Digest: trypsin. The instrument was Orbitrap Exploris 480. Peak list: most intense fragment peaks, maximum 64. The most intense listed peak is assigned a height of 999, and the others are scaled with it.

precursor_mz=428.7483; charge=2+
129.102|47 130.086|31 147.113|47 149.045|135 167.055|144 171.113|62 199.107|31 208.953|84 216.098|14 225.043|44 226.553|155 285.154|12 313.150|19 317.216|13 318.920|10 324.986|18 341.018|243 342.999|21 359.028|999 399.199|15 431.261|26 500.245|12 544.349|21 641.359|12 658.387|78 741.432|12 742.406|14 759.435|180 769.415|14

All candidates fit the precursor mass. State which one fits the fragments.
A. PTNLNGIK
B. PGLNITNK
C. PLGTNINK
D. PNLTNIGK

A fits best. Matched b and y ions stand at 8 for A, 2 for B, 2 for C and 4 for D.

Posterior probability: 0.99
Matched peaks:
mz,ion
129.10,y1-H2O
130.09,y1-NH3
147.11,y1
171.11,a2
199.11,b2
285.15,a3
313.15,b3
317.22,y3
399.20,int(NLNG)
431.26,y4
544.35,y5
641.36,y6-NH3
658.39,y6
742.41,y7-NH3
759.44,y7